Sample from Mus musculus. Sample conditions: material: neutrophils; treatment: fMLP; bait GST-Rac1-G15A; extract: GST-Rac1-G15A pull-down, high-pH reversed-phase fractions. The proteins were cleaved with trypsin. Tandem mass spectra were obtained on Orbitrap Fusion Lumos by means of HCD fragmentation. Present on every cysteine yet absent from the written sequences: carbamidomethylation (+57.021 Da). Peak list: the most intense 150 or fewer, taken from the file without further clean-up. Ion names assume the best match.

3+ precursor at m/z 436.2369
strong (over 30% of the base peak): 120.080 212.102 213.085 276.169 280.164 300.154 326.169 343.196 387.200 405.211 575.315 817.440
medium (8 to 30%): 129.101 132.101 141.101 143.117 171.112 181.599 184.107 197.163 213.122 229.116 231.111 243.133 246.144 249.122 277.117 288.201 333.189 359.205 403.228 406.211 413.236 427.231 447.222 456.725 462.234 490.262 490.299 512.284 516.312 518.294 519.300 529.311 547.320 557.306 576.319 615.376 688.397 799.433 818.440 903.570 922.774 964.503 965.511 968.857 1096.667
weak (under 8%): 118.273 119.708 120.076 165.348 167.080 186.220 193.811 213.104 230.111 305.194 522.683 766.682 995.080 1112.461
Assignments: y1 132.101 | y2 246.144 | y3 343.196 | y4 490.262 | b2 276.169 | b3 405.211 | b4 518.294 | b5 575.315 | b6 688.397 | b7 817.440 | b8 964.503 | y2-NH3 229.116 | y3-NH3 326.169 | b3-H2O 387.200 | b5-H2O 557.306 | b7-H2O 799.433 | a4 490.299 | a5 547.320 | LG-CO internal 143.117 | LG internal 171.112 | PN-CO internal 184.107 | PN internal 212.102 | EL internal 243.133 | FE-CO internal 249.122 | FE internal 277.117 | ELG internal 300.154 | ELGL internal 413.236 | FELG internal 447.222 | Imm-F 120.080 | PN internal 13C 213.104 | b3 13C 406.211 | b4 13C 519.300 | b5 13C 576.319 | b7 13C 818.440 | b8 13C 965.511
Match: KFELGLEFPNL, firm
Mods: none
Molecular formula: C63H95N13O17
Theoretical neutral mass: 1305.6969 Da
Precursor error: -6.1 ppm
Protein: Glutathione S-transferase class-mu 26 kDa isozyme (P08515)
Protein positions: 45-55
Organism: Schistosoma japonicum
Measured neutral mass: 1305.689 Da
Termini: one end was not made by the enzyme
Residues the ladder does not order: K1-F2